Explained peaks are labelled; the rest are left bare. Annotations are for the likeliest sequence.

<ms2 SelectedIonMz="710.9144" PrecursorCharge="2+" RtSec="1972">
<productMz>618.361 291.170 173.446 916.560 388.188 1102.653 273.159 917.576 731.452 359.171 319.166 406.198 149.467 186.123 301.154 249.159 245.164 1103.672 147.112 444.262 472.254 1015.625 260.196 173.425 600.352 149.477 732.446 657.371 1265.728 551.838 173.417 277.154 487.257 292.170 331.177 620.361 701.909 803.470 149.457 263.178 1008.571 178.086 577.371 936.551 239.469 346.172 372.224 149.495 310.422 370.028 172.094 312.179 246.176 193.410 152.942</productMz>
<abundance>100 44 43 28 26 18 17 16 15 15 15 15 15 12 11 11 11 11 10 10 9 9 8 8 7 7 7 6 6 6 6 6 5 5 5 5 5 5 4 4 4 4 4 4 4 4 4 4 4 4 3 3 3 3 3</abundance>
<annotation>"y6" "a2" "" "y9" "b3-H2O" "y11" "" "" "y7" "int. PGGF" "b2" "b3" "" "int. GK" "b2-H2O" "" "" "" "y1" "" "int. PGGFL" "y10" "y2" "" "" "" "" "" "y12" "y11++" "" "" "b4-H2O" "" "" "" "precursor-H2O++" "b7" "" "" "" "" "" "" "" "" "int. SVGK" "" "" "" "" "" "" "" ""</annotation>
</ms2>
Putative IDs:
  [Acetyl]-LYSVGKIPGGFLK (confidence 0.85)
Modifications: acetylation on the N-terminus
Elemental formula: C69H109N15O17
Calculated monoisotopic mass: 1419.8126 Da
Backbone bonds with an ion: 8 of 12
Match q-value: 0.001
Order taken from the database: G5-K6, P8-F11

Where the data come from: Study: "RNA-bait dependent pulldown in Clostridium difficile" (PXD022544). Sample from Clostridioides difficile 630. Protease for the digest: trypsin. The instrument was Orbitrap Fusion, and the fragmentation method was HCD.